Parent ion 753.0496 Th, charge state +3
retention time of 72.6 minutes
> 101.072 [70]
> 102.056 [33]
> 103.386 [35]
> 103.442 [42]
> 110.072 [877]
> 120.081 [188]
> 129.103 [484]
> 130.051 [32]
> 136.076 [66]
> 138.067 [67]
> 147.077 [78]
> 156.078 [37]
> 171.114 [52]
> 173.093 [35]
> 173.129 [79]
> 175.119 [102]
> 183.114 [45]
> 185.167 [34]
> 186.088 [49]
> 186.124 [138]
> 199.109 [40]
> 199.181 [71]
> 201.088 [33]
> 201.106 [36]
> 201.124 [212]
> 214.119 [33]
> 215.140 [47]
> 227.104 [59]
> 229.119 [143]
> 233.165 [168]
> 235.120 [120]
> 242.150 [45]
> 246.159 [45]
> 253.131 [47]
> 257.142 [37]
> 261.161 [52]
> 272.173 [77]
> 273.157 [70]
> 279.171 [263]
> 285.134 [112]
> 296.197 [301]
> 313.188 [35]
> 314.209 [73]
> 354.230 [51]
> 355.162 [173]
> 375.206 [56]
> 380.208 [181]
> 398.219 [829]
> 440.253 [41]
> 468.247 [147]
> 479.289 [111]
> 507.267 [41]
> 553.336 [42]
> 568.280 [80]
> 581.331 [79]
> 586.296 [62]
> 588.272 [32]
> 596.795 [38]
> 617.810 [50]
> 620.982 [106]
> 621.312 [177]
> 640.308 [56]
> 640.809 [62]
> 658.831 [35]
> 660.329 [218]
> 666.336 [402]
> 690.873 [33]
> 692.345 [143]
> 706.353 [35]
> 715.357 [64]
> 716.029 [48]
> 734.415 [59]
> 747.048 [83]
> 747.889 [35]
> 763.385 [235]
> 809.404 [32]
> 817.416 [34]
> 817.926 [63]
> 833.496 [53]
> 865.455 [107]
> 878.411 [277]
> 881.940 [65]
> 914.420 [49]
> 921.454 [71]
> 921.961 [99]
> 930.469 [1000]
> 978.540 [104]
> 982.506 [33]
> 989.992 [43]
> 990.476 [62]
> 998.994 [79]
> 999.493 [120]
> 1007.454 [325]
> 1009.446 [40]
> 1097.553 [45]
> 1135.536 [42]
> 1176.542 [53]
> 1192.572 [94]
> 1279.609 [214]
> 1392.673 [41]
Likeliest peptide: LFHPEQLISGKEDAANNFAR (confidence 99%)
Modified residues: none; Elemental formula: C100H153N29O31; Intensity explained: 74%; Cleavages seen: 17 of 19; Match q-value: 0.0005; Precursor neutral mass: 2256.127 Da; Stretches of unproven order: Q6-L7, N17-F18
Peak annotations:
m/z 101.072: imm. Q
m/z 102.056: imm. E
m/z 110.072: imm. H
m/z 120.081: imm. F
m/z 173.129: int. IS-CO
m/z 175.119: y1
m/z 183.114: int. IS-H2O
m/z 186.088: int. AN
m/z 186.124: int. GK
m/z 199.109: int. PE-CO
m/z 201.124: int. IS
m/z 227.104: int. PE
m/z 233.165: a2
m/z 235.120: int. HP
m/z 242.150: int. QL
m/z 246.159: y2
m/z 257.142: int. FH-CO
m/z 261.161: b2
m/z 273.157: int. SGK
m/z 285.134: int. FH
m/z 296.197: int. LIS-H2O
m/z 314.209: int. LIS
m/z 355.162: int. PEQ
m/z 380.208: b3-H2O
m/z 398.219: b3
m/z 468.247: int. PEQL
m/z 507.267: y4
m/z 568.280: y10²⁺
m/z 581.331: int. PEQLI
m/z 588.272: y11-NH3²⁺
m/z 596.795: y11²⁺
m/z 621.312: y5
m/z 640.308: y12²⁺
m/z 640.809: y12²⁺ isotope
m/z 666.336: y18³⁺
m/z 692.345: y6
m/z 715.357: y19³⁺
m/z 747.048: precursor-H2O³⁺
m/z 747.889: b13²⁺
m/z 763.385: y7
m/z 817.416: y15²⁺
m/z 865.455: b7
m/z 878.411: y8
m/z 881.940: y16²⁺
m/z 921.454: y17-H2O²⁺
m/z 921.961: y17-NH3²⁺
m/z 930.469: y17²⁺
m/z 978.540: b8
m/z 989.992: y18-H2O²⁺
m/z 990.476: y18-NH3²⁺
m/z 998.994: y18²⁺
m/z 999.493: y18²⁺ isotope
m/z 1007.454: y9
m/z 1135.536: y10
m/z 1192.572: y11
m/z 1279.609: y12
m/z 1392.673: y13

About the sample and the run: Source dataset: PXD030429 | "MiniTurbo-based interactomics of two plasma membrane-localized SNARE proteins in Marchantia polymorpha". Taxonomy: Marchantia polymorpha. For digestion, trypsin was used. Spectra from Q Exactive, fragmentation method HCD.